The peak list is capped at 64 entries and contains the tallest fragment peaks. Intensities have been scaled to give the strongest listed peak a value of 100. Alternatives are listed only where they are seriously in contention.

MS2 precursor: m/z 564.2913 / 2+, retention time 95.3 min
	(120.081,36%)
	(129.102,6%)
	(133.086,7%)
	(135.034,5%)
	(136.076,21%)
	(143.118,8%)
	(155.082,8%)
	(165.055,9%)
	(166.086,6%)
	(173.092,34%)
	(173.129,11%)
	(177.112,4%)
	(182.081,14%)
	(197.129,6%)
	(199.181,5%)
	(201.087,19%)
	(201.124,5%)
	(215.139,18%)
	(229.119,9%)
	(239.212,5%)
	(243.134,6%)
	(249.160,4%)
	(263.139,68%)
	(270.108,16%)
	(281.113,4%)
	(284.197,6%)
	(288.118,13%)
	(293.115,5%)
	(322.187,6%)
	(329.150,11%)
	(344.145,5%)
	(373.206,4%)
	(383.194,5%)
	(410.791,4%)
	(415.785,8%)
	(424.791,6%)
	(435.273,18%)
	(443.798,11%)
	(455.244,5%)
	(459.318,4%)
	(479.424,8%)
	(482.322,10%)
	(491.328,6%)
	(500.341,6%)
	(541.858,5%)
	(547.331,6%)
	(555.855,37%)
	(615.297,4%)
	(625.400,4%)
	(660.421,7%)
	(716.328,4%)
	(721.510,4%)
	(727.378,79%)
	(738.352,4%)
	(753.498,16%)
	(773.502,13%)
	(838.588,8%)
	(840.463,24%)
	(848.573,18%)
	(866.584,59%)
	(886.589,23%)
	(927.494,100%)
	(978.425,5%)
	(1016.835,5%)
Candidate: AESLYEIRF - very strong
Modified residues: none
Elemental formula: C52H78N12O16
Calculated monoisotopic mass: 1126.5659 Da
Backbone bonds with an ion: 6 of 8
Residues whose order the peaks leave open: A1-E2, Y5-E6
Interpreted peaks: 166.09 is y(1), 322.19 is y(2), 435.27 is y(3), 727.38 is y(5), 840.46 is y(6), 927.49 is y(7), 201.09 is b(2), 288.12 is b(3), 455.24 is y(7)-H2O++, 270.11 is b(3)-H2O, 383.19 is b(4)-H2O, 173.09 is a(2), 173.13 is internal SL-CO, 201.12 is internal SL, 293.12 is internal YE, 120.08 is Imm-F, 136.08 is Imm-Y
Further peaks fit a co-eluting peptide: ELLIRKLPF (2+), giving 243.13 is b(2), 263.14 is y(2), 625.40 is b(5), 660.42 is y(5), 753.50 is b(6), 773.50 is y(6), 866.58 is b(7), 886.59 is y(7)

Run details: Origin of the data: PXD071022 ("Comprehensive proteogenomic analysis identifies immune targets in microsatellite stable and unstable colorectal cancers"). Species of origin: Homo sapiens. Conditions of this sample: material: primary tumor tissue (colon); clinical group: colorectal signet ring cell carcinoma; extract: HLA class I peptides (W6/32 immunoprecipitation). Protease digestion: not performed. Instrument | Orbitrap Ascend.